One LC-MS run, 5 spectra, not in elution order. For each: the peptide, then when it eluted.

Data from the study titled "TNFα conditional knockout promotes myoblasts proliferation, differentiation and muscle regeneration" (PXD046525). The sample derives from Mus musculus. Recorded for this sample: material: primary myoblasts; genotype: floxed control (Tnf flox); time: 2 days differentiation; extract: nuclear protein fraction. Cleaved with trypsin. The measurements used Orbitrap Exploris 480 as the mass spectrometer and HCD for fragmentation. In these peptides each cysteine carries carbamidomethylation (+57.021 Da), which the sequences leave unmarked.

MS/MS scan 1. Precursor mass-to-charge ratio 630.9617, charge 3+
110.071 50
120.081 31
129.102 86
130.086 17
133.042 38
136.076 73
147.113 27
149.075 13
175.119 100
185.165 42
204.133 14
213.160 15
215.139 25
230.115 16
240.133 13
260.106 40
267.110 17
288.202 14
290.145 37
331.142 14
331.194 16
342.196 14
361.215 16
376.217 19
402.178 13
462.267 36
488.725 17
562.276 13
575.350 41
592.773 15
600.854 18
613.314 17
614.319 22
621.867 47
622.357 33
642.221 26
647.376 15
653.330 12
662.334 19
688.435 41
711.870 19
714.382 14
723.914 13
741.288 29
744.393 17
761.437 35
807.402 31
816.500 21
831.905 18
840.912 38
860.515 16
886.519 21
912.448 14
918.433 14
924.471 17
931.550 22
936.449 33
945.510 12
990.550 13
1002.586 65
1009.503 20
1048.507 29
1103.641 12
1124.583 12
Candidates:
* EHMDEVCSSQLLTSVR (99%)
Marked peaks:
175.119	y1
361.215	y3
462.267	y4
575.350	y5
688.435	y6
816.500	y7
990.550	y9
267.110	b2
642.221	b5
741.288	b6
110.071	imm(H)
133.042	imm(C(cam))
RT: 44.7 min

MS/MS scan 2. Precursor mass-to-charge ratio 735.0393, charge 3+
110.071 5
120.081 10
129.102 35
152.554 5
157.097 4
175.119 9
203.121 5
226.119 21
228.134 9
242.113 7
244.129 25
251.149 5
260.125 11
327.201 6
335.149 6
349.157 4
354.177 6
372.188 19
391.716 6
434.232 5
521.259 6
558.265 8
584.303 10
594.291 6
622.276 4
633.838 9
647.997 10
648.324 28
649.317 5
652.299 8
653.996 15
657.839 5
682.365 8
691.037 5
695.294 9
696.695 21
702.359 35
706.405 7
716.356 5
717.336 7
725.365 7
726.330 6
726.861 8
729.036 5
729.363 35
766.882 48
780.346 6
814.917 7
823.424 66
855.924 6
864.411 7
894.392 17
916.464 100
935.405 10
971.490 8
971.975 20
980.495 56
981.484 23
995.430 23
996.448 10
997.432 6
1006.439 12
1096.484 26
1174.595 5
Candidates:
* DKQWLEHVQQEEQPRPR (99%)
Marked peaks:
175.119	y1
327.201	y5 2+
391.716	y6 2+
584.303	y9 2+
633.838	y10 2+
702.359	y11 2+
766.882	y12 2+
823.424	y13 2+
916.464	y14 2+
980.495	y15 2+
653.996	y15 3+
696.695	y16 3+
244.129	b2
372.188	b3
558.265	b4
814.917	y13-NH3 2+
971.490	y15-H2O 2+
971.975	y15-NH3 2+
226.119	b2-H2O
354.177	b3-H2O
729.036	p-H2O 3+
729.363	p-NH3 3+
228.134	int. VQ
110.071	imm(H)
Likely co-fragmented peptide: TGTLTTNQMSVCR (2+, m/z 734.85): b3 260.125, y2 335.149, y6 780.346, y7 894.392, y9 1096.484
RT: 24.5 min

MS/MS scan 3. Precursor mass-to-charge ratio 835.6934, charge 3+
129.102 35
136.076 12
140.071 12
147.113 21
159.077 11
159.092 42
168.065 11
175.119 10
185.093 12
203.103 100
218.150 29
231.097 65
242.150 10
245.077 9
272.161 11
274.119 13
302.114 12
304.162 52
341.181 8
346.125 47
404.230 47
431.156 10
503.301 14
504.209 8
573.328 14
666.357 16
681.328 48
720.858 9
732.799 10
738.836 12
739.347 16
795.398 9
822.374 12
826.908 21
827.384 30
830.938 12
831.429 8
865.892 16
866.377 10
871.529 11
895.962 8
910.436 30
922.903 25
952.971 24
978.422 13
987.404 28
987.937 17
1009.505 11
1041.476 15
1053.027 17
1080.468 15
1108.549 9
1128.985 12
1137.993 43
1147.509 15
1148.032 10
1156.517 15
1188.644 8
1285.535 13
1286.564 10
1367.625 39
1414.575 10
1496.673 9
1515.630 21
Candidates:
* TEDWENSKTEEDMDEYVWAK (90%)
Marked peaks:
147.113	y1
218.150	y2
404.230	y3
503.301	y4
666.357	y5
795.398	y6
910.436	y7
1041.476	y8
1156.517	y9
1285.535	y10
1414.575	y11
1515.630	y12
822.374	y13 2+
865.892	y14 2+
922.903	y15 2+
1080.468	y17 2+
1137.993	y18 2+
231.097	b2
346.125	b3
732.799	b12 2+
129.102	y1-H2O
978.422	y16-H2O 2+
1128.985	y18-H2O 2+
203.103	a2
245.077	int. ED
274.119	int. DW-CO
302.114	int. DW
431.156	int. EDW
136.076	imm(Y)
159.092	imm(W)
RT: 54.9 min

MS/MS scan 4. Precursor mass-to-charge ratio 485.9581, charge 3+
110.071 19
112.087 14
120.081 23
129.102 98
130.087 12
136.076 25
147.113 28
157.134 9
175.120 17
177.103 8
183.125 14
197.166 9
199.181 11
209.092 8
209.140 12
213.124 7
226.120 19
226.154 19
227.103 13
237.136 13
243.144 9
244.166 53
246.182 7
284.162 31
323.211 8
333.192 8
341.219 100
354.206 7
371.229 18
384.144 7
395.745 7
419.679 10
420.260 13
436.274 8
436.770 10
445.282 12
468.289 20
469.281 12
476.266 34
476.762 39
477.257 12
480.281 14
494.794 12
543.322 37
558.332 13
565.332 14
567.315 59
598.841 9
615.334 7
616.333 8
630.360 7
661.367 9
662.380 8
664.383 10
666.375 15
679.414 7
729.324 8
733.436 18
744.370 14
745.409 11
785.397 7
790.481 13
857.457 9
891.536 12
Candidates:
* KIEPPPKVPEPPK (99%)
Marked peaks:
147.113	y1
244.166	y2
341.219	y3
567.315	y5
284.162	y5 2+
666.375	y6
891.536	y8
494.794	y9 2+
543.322	y10 2+
664.383	y12 2+
371.229	b3
468.289	b4
565.332	b5
662.380	b6
790.481	b7
395.745	b7 2+
445.282	b8 2+
558.332	b10 2+
129.102	y1-H2O
130.087	y1-NH3
226.154	y2-H2O
323.211	y3-H2O
598.841	y11-H2O 2+
354.206	b3-NH3
436.274	b8-H2O 2+
436.770	b8-NH3 2+
480.281	p-NH3 3+
209.092	int. EP-H2O
227.103	int. EP
420.260	int. PPPK
RT: 21.0 min

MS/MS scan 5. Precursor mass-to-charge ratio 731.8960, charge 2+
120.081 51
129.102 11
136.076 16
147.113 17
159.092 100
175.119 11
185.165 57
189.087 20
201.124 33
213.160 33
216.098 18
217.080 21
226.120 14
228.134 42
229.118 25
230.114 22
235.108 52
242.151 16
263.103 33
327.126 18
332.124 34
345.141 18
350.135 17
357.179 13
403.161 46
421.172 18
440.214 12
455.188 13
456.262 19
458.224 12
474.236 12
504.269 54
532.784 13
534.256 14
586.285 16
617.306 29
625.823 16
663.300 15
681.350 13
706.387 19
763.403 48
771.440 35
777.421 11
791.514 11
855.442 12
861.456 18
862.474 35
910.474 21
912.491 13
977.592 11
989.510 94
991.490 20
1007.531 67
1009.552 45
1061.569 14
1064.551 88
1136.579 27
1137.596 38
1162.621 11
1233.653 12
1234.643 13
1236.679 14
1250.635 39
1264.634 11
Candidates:
* VIWGPFGGGIFGQK (99%)
Marked peaks:
147.113	y1
706.387	y7
763.403	y8
910.474	y9
1007.531	y10
504.269	y10 2+
1064.551	y11
532.784	y11 2+
1250.635	y12
625.823	y12 2+
213.160	b2
456.262	b4
129.102	y1-H2O
617.306	y12-NH3 2+
185.165	a2
228.134	int. GGI
120.081	imm(F)
159.092	imm(W)
RT: 84.5 min